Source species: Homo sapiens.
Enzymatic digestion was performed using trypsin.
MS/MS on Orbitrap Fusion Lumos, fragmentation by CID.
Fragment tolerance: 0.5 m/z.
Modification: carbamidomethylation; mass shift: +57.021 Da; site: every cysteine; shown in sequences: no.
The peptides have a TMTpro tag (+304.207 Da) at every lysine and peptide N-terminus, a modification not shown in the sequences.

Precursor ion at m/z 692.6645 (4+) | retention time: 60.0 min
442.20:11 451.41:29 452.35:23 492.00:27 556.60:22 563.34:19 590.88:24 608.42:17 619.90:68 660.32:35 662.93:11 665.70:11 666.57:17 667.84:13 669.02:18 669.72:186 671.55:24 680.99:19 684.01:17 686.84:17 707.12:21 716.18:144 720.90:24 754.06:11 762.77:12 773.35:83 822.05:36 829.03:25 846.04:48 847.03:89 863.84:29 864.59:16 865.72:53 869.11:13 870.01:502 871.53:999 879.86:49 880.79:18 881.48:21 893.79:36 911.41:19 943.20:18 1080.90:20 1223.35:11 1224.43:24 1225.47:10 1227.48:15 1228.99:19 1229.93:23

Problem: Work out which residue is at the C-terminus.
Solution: Lysine, written K.

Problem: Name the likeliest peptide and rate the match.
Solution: FGVSSESKPEEVKK
Match confidence: 99%
Could also be: -

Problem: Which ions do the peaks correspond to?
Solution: 451.41 (y1); 492.00 (y3++); 556.60 (y4++); 669.72 (y6++); 590.88 (y7+++); 619.90 (y8+++); 1080.90 (y11++); 720.90 (y11+++); 716.18 (b8++); 829.03 (b10++); 893.79 (b11++); 773.35 (b13+++); 865.72 (y2-H2O)